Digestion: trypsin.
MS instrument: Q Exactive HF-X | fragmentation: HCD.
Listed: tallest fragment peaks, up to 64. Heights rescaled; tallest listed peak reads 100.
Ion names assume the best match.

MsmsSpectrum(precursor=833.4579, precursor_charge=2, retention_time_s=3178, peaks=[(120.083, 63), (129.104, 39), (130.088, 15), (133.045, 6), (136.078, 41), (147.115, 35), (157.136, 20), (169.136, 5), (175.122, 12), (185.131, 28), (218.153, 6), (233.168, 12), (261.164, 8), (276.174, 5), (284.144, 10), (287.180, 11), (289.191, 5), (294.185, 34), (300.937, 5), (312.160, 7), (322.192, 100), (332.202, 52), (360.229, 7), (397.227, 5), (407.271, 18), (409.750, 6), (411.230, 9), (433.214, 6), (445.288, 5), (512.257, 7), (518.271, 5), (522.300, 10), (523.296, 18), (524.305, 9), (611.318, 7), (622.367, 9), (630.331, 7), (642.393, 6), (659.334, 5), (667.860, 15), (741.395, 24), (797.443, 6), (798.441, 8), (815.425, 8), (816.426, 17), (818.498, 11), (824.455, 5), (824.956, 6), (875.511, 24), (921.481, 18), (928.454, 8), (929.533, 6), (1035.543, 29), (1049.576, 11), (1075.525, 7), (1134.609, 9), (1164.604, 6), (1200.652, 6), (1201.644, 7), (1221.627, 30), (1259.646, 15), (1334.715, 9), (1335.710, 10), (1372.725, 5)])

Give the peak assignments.
147.115 (y1); 294.185 (y2); 407.271 (y3); 522.300 (y4); 921.481 (y8); 1049.576 (y9); 1164.604 (y10); 1221.627 (y11); 611.318 (y11 2+); 1334.715 (y12); 667.860 (y12 2+); 741.395 (y13 2+); 185.131 (b2); 332.202 (b3); 445.288 (b4); 1259.646 (b12); 630.331 (b12 2+); 1372.725 (b13); 129.104 (y1-H2O); 130.088 (y1-NH3); 276.174 (y2-H2O); 157.136 (a2); 824.455 (precursor-H2O 2+); 233.168 (int. LF-CO); 261.164 (int. LF); 433.214 (int. FLGD); 120.083 (immonium F); 824.956 (precursor-H2O 2+ isotope); 1335.710 (y12 isotope)

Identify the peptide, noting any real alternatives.
ALFLGDKGENVDLFK (99%)
Likely co-fragmented peptide: EFKPDVVIGTGGYVC(+57.02)GPVVYAAAK, charge 3, m/z 833.11; its peaks: 218.153 (y2); 289.191 (y3); 360.229 (y4); 523.296 (y5); 622.367 (y6); 875.511 (y9); 1035.543 (y10); 1134.609 (y11)